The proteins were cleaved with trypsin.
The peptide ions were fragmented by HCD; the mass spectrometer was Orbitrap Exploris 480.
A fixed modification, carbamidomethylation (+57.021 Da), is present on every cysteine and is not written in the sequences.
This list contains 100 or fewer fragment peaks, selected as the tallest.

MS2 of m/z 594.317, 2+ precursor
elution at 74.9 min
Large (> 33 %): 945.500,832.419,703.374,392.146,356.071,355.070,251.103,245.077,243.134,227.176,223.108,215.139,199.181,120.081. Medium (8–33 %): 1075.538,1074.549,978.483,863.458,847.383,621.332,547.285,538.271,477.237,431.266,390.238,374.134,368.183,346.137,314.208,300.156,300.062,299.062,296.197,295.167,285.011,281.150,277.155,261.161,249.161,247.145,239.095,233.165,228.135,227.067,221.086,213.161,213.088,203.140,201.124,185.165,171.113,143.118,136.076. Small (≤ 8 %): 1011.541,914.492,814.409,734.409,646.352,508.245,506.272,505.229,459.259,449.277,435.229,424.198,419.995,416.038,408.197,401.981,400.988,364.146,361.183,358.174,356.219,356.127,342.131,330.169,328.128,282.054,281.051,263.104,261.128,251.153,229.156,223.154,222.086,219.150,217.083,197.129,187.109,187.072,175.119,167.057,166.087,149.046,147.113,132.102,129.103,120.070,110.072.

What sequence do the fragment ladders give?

The precursor's neutral mass is 1186.619 Da, given m/z 594.317 and charge 2+.

y series | from C-terminus | start H2O + H+ (19.018):
y1 175.119: +156.101 = R
y 361.183: +186.064 = maybe W, or A + D, or E + G; order not shown
y 547.285: +186.102 = maybe S + V; order not shown
y 646.352: +99.067 = V
y 703.374: +57.022 = G
y 832.419: +129.045 = E
y 945.500: +113.081 = L/I
y 1074.549: +129.049 = E
What is left from the last y ion to MH+: 113.08 = L/I

b series, reading in from the N-terminus, initial value a proton (1.007):
b2 243.134: +242.127 = maybe E + L/I, or K + N; order not shown
b3 356.219: +113.085 = L/I

Putting the steps together: LELEGV[186.102 Da][186.064 Da]R. This is not a full sequence. L = Leu or Ile.

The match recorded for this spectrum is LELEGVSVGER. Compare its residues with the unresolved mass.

186.102 Da is SV, whose residues add up to 186.100.
186.064 Da is GE, whose residues add up to 186.064.
Calculated mass 1186.619 Da; observed 1186.619 Da.

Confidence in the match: 0.99
Matched peaks:
- 175.12: y1
- 361.18: y3
- 547.29: y5
- 646.35: y6
- 703.37: y7
- 832.42: y8
- 945.50: y9
- 1074.55: y10
- 243.13: b2
- 356.22: b3
- 814.41: y8-H2O
- 408.20: y8-NH3^2+
- 215.14: a2